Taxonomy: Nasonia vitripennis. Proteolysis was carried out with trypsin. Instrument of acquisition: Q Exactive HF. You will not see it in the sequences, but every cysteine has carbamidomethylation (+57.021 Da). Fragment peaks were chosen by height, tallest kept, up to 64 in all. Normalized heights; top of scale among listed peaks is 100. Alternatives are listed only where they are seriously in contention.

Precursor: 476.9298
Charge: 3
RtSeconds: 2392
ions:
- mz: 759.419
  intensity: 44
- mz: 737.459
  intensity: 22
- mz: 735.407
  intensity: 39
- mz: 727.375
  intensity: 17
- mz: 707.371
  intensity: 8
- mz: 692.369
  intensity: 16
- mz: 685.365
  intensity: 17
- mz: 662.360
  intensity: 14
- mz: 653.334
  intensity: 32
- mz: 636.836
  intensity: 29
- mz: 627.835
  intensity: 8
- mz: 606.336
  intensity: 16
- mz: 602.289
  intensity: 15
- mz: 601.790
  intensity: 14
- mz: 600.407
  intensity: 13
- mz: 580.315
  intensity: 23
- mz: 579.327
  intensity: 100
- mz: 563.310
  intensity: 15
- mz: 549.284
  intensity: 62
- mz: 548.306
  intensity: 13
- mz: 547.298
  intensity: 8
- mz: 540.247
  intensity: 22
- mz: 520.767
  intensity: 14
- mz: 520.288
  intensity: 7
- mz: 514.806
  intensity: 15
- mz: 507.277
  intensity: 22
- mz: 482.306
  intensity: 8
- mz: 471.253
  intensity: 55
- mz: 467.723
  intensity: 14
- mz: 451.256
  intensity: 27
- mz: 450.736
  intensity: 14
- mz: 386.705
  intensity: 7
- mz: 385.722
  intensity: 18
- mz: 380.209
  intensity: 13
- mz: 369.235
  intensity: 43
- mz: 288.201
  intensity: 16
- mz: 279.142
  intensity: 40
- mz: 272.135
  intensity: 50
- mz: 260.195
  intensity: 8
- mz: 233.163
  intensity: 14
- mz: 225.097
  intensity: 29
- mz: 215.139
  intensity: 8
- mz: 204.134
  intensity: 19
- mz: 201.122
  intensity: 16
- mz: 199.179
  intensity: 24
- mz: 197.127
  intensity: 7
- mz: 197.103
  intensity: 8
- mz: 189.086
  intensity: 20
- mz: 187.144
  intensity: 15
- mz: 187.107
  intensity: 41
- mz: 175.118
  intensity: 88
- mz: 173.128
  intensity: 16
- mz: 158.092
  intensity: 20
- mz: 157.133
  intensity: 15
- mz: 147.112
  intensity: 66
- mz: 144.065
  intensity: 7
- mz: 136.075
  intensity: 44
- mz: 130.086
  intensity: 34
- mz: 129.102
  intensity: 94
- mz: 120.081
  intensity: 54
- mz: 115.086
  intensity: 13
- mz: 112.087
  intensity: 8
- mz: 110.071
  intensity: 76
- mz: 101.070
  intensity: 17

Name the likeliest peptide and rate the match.
RDERLPICLTR
Reliability: 0.99

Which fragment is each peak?
112.087 (immonium R-NH3); 158.092 (y1-NH3); 175.118 (y1); 272.135 (b2); 279.142 (b4++); 380.209 (y6++); 471.253 (prec-NH3+++); 514.806 (y8++); 520.767 (b8++); 540.247 (b4-NH3); 549.284 (y4); 579.327 (y9++); 627.835 (b10++); 636.836 (y10++); 653.334 (b5-NH3); 662.360 (y5); 759.419 (y6)

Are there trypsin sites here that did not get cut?
2 altogether: after R1 and R4.

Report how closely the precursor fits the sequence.
The deviation from the calculated m/z of 476.9295 is +0.6 ppm.